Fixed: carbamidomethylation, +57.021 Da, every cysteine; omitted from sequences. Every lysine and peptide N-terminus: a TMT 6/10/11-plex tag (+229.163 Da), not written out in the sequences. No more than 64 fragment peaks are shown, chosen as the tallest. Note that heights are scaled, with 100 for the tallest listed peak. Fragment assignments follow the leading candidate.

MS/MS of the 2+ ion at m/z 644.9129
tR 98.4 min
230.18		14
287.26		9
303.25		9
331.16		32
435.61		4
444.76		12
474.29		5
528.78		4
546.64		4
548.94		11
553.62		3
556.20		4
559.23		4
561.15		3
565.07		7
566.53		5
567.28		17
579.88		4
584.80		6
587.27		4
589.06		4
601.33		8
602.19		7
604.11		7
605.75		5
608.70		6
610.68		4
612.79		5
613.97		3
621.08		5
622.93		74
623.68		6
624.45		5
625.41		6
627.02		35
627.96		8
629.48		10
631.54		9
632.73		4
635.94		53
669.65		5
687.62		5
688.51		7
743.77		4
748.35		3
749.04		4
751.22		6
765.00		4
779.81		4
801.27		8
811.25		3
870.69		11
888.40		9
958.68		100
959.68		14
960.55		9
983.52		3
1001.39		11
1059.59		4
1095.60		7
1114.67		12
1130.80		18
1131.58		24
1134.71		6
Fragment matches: 601.33 [y5]; 748.35 [y6]; 958.68 [y8]; 331.16 [b1]; 688.51 [b4]; 888.40 [b6]; 1001.39 [b7]; 1114.67 [b8]; 983.52 [b7-H2O]; 303.25 [a1]; 635.94 [p-H2O²⁺]; 959.68 [y8 isotope]
Call: TPLFISLLR
Chance of being right: 0.99
Runners-up: none found
Error: -0.4 ppm; Bond coverage: 6 of 8; Protein: Phosphatidylinositol-3,5-bisphosphate 3-phosphatase MTMR14 (MTMR14, Q8NCE2); Order taken from the database: P2-L3, I5-S6

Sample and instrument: Species: Homo sapiens. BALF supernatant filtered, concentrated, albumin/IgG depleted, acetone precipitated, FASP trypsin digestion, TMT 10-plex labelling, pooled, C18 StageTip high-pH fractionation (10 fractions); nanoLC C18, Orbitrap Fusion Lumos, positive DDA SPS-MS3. Sample conditions: material: bronchoalveolar lavage fluid supernatant; mixed groups: active TB pretreatment and end of treatment in one TMT set; extract: albumin and IgG depleted, C18 StageTip fractionated peptides; fraction: fraction 10. enzyme=trypsin. Spectra were recorded on Orbitrap Fusion Lumos using CID fragmentation. Fragment m/z values are accurate only to about 0.5.